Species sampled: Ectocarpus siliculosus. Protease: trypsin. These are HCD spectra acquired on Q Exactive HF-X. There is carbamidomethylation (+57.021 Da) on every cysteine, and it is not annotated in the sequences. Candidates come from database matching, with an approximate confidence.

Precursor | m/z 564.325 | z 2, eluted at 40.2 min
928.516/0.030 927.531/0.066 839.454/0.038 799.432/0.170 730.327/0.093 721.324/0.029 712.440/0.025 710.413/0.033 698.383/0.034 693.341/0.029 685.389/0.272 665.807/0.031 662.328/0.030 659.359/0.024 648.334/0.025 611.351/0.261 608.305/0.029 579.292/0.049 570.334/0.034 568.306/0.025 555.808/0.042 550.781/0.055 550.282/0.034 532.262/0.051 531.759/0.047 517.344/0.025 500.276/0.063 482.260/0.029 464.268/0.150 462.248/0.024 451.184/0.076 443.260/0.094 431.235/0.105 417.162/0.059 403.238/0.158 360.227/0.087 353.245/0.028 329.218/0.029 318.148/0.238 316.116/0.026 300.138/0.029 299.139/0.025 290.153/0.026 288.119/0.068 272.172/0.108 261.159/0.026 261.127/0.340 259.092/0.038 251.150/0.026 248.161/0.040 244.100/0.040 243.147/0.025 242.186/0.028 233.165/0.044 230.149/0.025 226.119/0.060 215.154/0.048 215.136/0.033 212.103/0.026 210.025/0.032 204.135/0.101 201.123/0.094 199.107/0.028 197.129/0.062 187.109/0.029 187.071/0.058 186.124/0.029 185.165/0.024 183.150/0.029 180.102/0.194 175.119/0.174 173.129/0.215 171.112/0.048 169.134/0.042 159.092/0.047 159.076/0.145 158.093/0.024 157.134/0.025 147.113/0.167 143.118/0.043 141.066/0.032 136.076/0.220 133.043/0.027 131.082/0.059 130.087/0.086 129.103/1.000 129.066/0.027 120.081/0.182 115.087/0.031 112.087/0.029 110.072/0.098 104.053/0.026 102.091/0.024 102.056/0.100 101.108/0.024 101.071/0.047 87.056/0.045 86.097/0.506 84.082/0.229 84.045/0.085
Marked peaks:
y1 +K: 147.113
y2 +G: 204.135
y4 +GV: 360.227
y7 +PLD: 685.389
y8 +N: 799.432
y9 +K: 927.531
y9++: 464.268
b2 +SL: 201.123
b3 +K: 329.218
b4 +N: 443.260
y1-H2O: 129.103
y1-NH3: 130.087
y2-H2O: 186.124
y2-NH3: 187.109
a2: 173.129
p-NH3++: 555.808
internal PLDGV: 482.260
imm K-NH3: 84.082
imm L/I: 86.097
imm N: 87.056
imm K: 101.108
Candidate peptides: {"SLKNPLDGVGK": "confident"}
Modified residues: none; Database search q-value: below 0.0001; Taxon: Ectocarpus siliculosus